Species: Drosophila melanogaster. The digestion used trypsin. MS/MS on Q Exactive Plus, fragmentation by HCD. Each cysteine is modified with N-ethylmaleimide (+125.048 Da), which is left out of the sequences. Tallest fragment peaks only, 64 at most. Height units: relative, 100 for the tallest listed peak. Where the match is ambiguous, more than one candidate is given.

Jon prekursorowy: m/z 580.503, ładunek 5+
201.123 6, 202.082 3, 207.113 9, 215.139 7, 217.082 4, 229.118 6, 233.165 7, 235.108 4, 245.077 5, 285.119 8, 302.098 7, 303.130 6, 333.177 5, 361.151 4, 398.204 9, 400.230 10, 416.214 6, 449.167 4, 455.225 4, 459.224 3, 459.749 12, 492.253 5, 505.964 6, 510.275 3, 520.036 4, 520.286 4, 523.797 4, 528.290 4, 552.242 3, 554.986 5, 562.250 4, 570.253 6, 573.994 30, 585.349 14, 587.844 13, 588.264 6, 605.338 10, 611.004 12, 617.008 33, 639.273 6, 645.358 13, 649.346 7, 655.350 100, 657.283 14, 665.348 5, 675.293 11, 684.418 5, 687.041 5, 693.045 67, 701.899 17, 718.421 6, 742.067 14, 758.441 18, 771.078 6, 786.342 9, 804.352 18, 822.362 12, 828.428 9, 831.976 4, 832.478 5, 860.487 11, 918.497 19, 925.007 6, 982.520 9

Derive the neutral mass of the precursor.
From (m/z − 1.00728) × 5 we get 2897.479 Da.

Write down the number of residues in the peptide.
27 residues in total.

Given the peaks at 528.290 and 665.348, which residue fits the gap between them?
The residue mass of histidine (H) is 137.059, which matches the gap of 137.058.

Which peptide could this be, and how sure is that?
* SGGTLGDSFLDEGFLLDKKPGVHQPQR | 99%

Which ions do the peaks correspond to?
201.123 -> LD-28 internal, 202.082 -> b3, 207.113 -> SF-28 internal, 215.139 -> TL internal, 217.082 -> DE-28 internal, 229.118 -> LD internal, 235.108 -> SF internal, 245.077 -> DE internal, 285.119 -> b4-18, 302.098 -> DEG internal, 303.130 -> b4, 333.177 -> y5^2, 398.204 -> b5-18, 400.230 -> y3, 416.214 -> b5, 449.167 -> DEGF internal, 455.225 -> b6-18, 459.749 -> y8^2, 505.964 -> y13^3, 510.275 -> y4-18, 523.797 -> y9^2, 528.290 -> y4, 554.986 -> y14^3, 570.253 -> b7-18, 573.994 -> y15^3, 587.844 -> y10^2, 588.264 -> b7, 617.008 -> y16^3, 645.358 -> y11^2, 655.350 -> y17^3, 657.283 -> b8-18, 665.348 -> y5, 675.293 -> b8, 693.045 -> y18^3, 701.899 -> y12^2, 742.067 -> y19^3, 758.441 -> y13^2, 771.078 -> y20^3, 804.352 -> b9-18, 822.362 -> b9, 828.428 -> y22^3, 831.976 -> y14^2, 832.478 -> y14^2 isotope, 860.487 -> y15^2, 918.497 -> y8, 925.007 -> y16^2, 982.520 -> y17^2

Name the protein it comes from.
T-complex protein 1 subunit beta (CCT2, Q9W392), residues 205 to 231.